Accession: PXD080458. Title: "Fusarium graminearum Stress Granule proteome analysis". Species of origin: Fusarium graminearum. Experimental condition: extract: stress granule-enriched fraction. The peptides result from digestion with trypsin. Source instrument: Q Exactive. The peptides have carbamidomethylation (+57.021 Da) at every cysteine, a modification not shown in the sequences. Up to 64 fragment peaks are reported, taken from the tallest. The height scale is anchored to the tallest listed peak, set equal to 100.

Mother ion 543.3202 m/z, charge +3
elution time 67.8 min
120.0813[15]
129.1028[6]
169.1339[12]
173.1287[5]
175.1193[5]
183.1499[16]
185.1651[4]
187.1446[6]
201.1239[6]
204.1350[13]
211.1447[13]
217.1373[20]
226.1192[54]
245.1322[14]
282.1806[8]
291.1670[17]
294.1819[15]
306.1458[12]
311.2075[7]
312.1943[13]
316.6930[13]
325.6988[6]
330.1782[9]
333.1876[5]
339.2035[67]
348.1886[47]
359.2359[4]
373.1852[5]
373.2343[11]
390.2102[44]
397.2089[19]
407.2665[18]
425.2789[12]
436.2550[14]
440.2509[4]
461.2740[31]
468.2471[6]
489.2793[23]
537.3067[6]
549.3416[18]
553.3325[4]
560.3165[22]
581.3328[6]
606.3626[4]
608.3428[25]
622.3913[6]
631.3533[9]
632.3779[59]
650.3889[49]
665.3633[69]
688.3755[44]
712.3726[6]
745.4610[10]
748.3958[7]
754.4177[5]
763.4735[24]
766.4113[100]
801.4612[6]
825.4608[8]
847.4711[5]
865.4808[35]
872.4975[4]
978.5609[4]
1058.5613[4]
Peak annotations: 204.1350 -> y2 +GK, 291.1670 -> y3 +S, 348.1886 -> y4 +G, 461.2740 -> y5 +L, 608.3428 -> y6 +F, 665.3633 -> y7 +G, 333.1876 -> y7++, 766.4113 -> y8 +T, 865.4808 -> y9 +V, 978.5609 -> y10 +I, 226.1192 -> b2 +PQ, 339.2035 -> b3 +I, 436.2550 -> b4 +P, 549.3416 -> b5 +I, 650.3889 -> b6 +T, 763.4735 -> b7 +I, 129.1028 -> y1-H2O, 330.1782 -> y4-H2O, 748.3958 -> y8-H2O, 847.4711 -> y9-H2O, 632.3779 -> b6-H2O, 745.4610 -> b7-H2O, 311.2075 -> a3, 622.3913 -> a6, 173.1287 -> internal VT-CO, 183.1499 -> internal IP-CO, 201.1239 -> internal VT, 211.1447 -> internal IP, 294.1819 -> internal PIT-H2O, 306.1458 -> internal TGF, 312.1943 -> internal PIT, 425.2789 -> internal IPIT, 120.0813 -> imm F
Potential peptides: {"PQIPITIVTGFLGSGK": 0.99}
Mods: none
Elemental formula: C76H126N18O21
Calculated monoisotopic mass: 1626.9345 Da
Backbone bonds with an ion: 13 of 15
Protein: CobW/HypB/UreG nucleotide-binding domain-containing protein (FUG_LOCUS89411, A0A2H3HSX5)
Protein positions: 2-17
Stretches of unproven order: P1-Q2, G15-K16
Apparently also in the isolation window: IMLPLADALGAAVGASR/3 at m/z 542.64, with 175.1193 -> y1, 245.1322 -> b2, 390.2102 -> y4, 489.2793 -> y5, 560.3165 -> y6, 631.3533 -> y7, 688.3755 -> y8, 754.4177 -> b7, 801.4612 -> y9, 825.4608 -> b8, 872.4975 -> y10, 1058.5613 -> y12